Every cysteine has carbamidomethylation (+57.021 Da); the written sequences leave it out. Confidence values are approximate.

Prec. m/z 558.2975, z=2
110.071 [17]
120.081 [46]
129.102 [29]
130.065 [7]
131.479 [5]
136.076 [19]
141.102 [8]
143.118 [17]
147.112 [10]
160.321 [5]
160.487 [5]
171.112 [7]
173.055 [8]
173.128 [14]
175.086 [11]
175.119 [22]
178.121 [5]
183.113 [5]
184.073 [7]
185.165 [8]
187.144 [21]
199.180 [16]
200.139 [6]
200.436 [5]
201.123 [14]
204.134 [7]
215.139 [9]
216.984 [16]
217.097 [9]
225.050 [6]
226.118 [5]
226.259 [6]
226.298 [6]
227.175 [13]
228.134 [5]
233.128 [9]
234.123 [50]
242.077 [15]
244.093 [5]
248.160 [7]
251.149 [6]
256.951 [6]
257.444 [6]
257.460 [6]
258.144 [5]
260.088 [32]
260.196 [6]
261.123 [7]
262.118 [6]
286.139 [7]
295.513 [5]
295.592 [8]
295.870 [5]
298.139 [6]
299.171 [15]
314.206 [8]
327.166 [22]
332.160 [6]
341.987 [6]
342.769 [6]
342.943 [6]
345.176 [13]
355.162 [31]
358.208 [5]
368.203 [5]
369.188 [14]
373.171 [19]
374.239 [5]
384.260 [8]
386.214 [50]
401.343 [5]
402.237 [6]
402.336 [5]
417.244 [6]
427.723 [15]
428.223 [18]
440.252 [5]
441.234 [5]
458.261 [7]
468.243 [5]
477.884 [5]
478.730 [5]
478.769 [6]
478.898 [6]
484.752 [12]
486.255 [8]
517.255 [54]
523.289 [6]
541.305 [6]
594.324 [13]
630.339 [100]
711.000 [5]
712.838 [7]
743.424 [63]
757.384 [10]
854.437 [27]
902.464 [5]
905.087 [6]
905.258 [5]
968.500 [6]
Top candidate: GDSLILMPNR (99%)
Modifications: none
Share of listed intensity explained: 37%
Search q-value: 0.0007
Source protein: Eukaryotic peptide chain release factor GTP-binding subunit (A0A0F7SH46)
Protein positions: 555-564
Protein's organism: Phaffia rhodozyma
Peak identities: b2 = 173.055 | y1 = 175.119 | b3-H2O = 242.077 | b3 = 260.088 | internal SLI = 314.206 | a4 = 345.176 | b4-H2O = 355.162 | y3-H2O = 368.203 | y3-NH3 = 369.188 | b4 = 373.171 | y3 = 386.214 | a5 = 458.261 | b5-H2O = 468.243 | b5 = 486.255 | y4 = 517.255 | y5 = 630.339 | y6 = 743.424
Further peaks fit a co-eluting peptide: NFPYAFQTK (2+, m/z 558.28): y1 = 147.112 | y2 = 248.160 | b2 = 262.118 | y4 = 523.289 | y5 = 594.324 | y6 = 757.384 | y7 = 854.437

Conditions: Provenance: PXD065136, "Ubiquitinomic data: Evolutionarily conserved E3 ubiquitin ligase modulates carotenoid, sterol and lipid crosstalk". Sample species: Phaffia rhodozyma. Sample details: strain: CBS 6938; genotype: wild type; material: cells; time: 12 h culture; extract: K-ε-GG ubiquitin remnant peptide enrichment. Peptides were generated by digestion with trypsin. Acquisition details: instrument Q Exactive HF-X, fragmentation HCD.